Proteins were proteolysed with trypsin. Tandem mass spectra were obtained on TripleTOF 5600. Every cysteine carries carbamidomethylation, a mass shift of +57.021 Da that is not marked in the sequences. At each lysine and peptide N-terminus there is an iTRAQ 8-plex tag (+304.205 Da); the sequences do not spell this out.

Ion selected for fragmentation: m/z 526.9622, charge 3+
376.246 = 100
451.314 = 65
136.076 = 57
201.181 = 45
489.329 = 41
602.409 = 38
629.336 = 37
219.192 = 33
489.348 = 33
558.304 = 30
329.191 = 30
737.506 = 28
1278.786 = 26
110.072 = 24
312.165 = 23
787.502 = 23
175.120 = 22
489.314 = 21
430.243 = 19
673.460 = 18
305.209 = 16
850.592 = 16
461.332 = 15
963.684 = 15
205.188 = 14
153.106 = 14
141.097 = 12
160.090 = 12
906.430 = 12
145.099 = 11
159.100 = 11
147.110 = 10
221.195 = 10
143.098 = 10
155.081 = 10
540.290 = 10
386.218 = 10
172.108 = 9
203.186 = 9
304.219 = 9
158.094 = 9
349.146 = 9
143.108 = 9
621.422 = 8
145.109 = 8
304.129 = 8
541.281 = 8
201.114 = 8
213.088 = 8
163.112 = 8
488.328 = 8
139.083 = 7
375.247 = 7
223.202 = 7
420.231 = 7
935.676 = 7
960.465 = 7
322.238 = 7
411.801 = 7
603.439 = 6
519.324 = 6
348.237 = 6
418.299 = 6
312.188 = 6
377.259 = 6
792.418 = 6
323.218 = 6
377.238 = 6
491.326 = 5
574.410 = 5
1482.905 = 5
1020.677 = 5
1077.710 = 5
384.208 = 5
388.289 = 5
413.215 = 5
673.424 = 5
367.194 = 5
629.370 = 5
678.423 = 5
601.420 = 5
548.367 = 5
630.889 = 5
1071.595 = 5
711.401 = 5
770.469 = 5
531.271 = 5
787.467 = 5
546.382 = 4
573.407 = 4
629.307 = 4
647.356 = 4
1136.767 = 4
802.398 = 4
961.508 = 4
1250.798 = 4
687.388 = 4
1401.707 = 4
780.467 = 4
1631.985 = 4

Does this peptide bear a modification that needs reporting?
Nope.

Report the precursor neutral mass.
1577.865 Da. Working: subtract the proton mass 1.00728 from the m/z, then multiply by 3.

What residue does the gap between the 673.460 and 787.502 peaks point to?
The difference is 114.042, which corresponds to asparagine (N), residue mass 114.043.

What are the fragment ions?
  175.120 y1
  329.191 y3
  430.243 y4
  558.304 y5
  629.336 y6
  792.418 y7
  906.430 y8
  376.246 b1
  489.329 b2
  602.409 b3
  673.460 b4
  787.502 b5
  158.094 y1-NH3
  312.165 y3-NH3
  413.215 y4-NH3
  540.290 y5-H2O
  541.281 y5-NH3
  960.465 y9-NH3
  770.469 b5-NH3
  461.332 a2
  574.410 a3
  155.081 int PG
  349.146 int ANY
  136.076 immonium Y
  305.209 tag ion

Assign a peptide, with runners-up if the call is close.
ALLANYAQTPGR
Confidence in the match: 0.99
Further peaks fit a co-eluting peptide: KLIGGSNFGGLK (4+, m/z 526.57): y1 451.314, y3 621.422, b2 850.592, b3 963.684, b7 1278.786, b9 1482.905